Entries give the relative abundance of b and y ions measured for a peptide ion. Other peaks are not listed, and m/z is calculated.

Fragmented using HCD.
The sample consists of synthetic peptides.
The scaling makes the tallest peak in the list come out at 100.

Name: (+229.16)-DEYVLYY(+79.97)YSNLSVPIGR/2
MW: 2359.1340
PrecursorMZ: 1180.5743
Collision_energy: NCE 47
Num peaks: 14
175.119 27 y1
232.140 12 y2
345.197 77 b1
442.277 38 y4
474.240 100 b2
541.346 6 y5
628.378 4 y6
637.303 65 b3
736.371 40 b4
741.462 4 y7
849.456 23 b5
855.505 1 y8
1012.519 7 b6
1105.600 1 y10

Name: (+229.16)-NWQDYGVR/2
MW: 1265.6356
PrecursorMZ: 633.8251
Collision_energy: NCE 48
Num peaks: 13
175.119 100 y1
274.187 6 y2
331.209 13 y3
344.213 73 b1
494.272 68 y4
530.292 14 b2
609.299 3 y5
658.351 7 b3
737.358 1 y6
773.378 30 b4
923.437 2 y7
936.441 2 b5
993.463 1 b6

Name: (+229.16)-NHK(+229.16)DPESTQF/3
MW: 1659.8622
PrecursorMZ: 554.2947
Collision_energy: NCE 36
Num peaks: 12
166.086 14 y1
294.145 2 y2
344.213 4 b1
419.769 9 b3^2+
477.282 100 b4^2+
481.272 3 b2
525.808 3 b5^2+
590.330 35 b6^2+
633.846 15 b7^2+
684.370 7 b8^2+
748.399 6 b9^2+
953.557 4 b4

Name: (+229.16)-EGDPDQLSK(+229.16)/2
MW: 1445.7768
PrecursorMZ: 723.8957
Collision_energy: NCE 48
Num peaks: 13
359.213 23 b1
376.276 19 y1
416.234 15 b2
463.308 26 y2
531.261 100 b3
576.392 9 y3
628.314 2 b4
704.450 9 y4
743.341 21 b5
819.477 2 y5
871.399 5 b6
916.530 11 y6
984.484 2 b7

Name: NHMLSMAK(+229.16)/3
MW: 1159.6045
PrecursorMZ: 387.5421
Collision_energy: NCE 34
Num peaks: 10
224.160 3 y2^2+
252.109 62 b2
292.136 1 b5^2+
376.276 90 y1
383.150 44 b3
447.313 100 y2
496.234 12 b4
578.353 8 y3
583.266 13 b5
665.385 1 y4